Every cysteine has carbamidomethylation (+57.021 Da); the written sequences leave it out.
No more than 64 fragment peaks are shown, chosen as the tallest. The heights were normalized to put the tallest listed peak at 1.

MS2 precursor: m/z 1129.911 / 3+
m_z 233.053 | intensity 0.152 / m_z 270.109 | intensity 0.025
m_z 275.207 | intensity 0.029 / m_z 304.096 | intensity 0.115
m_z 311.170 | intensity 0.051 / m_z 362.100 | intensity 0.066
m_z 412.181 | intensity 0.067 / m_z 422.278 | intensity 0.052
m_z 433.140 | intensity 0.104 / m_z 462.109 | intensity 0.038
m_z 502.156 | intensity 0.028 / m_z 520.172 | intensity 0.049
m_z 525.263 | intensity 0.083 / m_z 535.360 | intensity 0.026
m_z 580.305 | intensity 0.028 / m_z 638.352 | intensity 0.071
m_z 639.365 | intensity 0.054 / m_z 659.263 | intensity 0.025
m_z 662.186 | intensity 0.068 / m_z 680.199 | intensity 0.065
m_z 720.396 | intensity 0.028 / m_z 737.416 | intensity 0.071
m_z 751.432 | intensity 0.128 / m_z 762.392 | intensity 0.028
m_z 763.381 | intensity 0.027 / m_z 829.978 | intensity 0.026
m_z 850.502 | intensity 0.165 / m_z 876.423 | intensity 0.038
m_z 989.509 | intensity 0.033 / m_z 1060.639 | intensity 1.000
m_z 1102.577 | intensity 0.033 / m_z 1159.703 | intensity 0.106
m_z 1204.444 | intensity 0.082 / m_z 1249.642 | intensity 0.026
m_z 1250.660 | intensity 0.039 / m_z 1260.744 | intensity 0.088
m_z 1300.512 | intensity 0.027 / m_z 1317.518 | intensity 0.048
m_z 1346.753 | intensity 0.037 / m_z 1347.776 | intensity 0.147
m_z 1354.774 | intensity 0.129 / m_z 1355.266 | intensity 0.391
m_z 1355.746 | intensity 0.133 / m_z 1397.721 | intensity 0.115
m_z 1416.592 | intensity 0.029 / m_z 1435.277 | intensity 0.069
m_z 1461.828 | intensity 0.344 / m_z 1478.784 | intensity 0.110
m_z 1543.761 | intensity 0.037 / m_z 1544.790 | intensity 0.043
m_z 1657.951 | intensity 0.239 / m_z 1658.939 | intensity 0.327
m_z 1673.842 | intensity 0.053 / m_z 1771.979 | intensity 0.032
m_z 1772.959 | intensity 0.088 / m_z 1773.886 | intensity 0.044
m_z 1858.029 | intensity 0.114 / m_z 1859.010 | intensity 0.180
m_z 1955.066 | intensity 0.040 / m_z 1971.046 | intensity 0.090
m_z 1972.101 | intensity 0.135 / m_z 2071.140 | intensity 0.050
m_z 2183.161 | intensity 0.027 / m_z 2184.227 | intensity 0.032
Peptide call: none found
Neutral mass: 3386.711 Da

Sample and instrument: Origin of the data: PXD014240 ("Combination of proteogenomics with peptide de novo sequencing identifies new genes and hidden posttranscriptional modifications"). Derived from Sordaria macrospora. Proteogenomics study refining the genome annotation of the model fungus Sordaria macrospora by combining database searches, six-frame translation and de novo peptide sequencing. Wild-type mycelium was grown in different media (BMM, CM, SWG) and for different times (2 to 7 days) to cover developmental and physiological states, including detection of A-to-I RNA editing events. Sample conditions: strain: R19027 (wild type); genotype: wild type; genome: PRJNA391581; material: mycelium; time: 7 days; medium: BMM liquid medium; method: trypsin digestion, pH 8. Proteins were cut into peptides with trypsin.